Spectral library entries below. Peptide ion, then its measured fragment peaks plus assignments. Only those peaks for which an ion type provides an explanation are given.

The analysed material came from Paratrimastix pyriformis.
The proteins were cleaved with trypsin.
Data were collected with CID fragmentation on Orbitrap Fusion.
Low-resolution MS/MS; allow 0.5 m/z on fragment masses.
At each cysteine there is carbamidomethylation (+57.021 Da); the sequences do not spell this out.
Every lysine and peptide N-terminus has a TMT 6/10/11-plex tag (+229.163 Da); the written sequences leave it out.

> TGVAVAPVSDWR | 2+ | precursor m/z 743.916
331.32 | 0.025 <b1>,
344.25 | 0.057 <y2-NH3>,
361.35 | 0.823 <y2>,
362.34 | 0.023 <y2 M+1>,
388.33 | 0.040 <b2>,
487.33 | 0.099 <b3>,
558.32 | 0.121 <b4>,
629.41 | 0.025 <a5>,
657.39 | 0.191 <b5>,
728.53 | 0.270 <b6>,
734.89 | 0.102 <precursor-H2O 2+>,
759.41 | 0.078 <y6>,
830.46 | 0.106 <y7>,
831.60 | 0.022 <y7 M+1>,
924.52 | 0.038 <b8>,
929.69 | 0.066 <y8>,
1000.71 | 0.134 <y9>,
1011.70 | 0.020 <b9>,
1108.65 | 0.030 <b10-H2O>,
1126.81 | 1.000 <b10>,
1156.72 | 0.065 <y11>,
1157.57 | 0.011 <y11 M+1>,
1312.86 | 0.023 <b11>
P(correct): 99%

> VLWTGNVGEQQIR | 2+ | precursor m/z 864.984
301.31 | 0.459 <a1>,
329.32 | 0.925 <b1>,
414.40 | 0.109 <a2>,
442.34 | 0.916 <b2>,
443.26 | 0.268 <b2 M+1>,
527.26 | 0.108 <y4-NH3>,
544.40 | 0.558 <y4>,
545.27 | 0.182 <y4 M+1>,
600.40 | 0.205 <a3>,
628.40 | 0.498 <b3>,
629.48 | 0.256 <b3 M+1>,
713.41 | 0.165 <y6-NH3>,
730.44 | 0.774 <y6>,
769.50 | 0.098 <b5-NH3>,
829.52 | 0.273 <y7>,
900.44 | 0.244 <b6>,
943.54 | 0.104 <y8>,
999.56 | 0.297 <b7>,
1000.52 | 1.000 <y9>,
1001.51 | 0.575 <y9 M+1>,
1084.68 | 0.098 <y10-NH3>,
1101.65 | 0.822 <y10>,
1185.73 | 0.324 <b9>,
1287.85 | 0.601 <y11>,
1400.79 | 0.467 <y12>,
1554.96 | 0.112 <b12>
P(correct): 99%

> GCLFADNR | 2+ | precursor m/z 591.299
272.19 | 0.132 <y2-NH3>,
289.21 | 0.509 <y2>,
560.30 | 0.038 <b3>,
582.58 | 0.172 <precursor-H2O 2+>,
622.24 | 0.021 <y5>,
707.39 | 0.072 <b4>,
778.46 | 0.065 <b5>,
893.42 | 1.000 <b6>,
1007.50 | 0.035 <b7>
P(correct): 99%